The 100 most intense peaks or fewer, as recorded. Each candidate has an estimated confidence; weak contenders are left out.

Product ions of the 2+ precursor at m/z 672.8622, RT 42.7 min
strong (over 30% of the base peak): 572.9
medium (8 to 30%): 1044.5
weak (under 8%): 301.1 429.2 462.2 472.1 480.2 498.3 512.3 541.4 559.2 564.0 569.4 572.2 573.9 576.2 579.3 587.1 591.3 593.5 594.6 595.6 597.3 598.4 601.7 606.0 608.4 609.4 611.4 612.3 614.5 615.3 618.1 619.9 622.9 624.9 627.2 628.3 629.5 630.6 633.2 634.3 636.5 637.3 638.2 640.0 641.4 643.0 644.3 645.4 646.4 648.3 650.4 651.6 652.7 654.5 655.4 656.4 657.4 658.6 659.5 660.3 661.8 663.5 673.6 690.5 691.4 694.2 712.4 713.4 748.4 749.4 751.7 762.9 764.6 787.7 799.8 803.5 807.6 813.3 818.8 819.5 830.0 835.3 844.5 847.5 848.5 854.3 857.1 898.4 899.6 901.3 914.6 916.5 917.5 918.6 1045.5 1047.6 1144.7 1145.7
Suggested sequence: SIPSLVDGFKPGQ [confident]
Error: +1.0 ppm; Explained intensity: 57%; Species: Homo sapiens; Neutral mass: 1343.710 Da
Peak annotations:
y3: 301.1
y4: 429.2
b5-H2O: 480.2
y11^2: 572.9
b6: 597.3
b6 M+1: 598.4
y7: 748.4
y7 M+1: 749.4
y8: 847.5
y8 M+1: 848.5
b9-H2O: 898.4
b9-H2O M+1: 899.6
b9: 916.5
b9 M+1: 917.5
b10: 1044.5
b10 M+1: 1045.5
y11: 1144.7
y11 M+1: 1145.7

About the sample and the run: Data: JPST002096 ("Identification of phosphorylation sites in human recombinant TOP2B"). Species: Homo sapiens. Experimental condition: strain: HEK293 (protein source); material: recombinant deubiquitinated TOP2B protein, gel band; treatment: none (ERK storage buffer); method: nano C18 LC-MS/MS, LTQ-Orbitrap Velos Pro, CID top-10. Proteolysis: trypsin. Which fragmentation method? CID. Expect fragment mass errors of up to 0.5 m/z.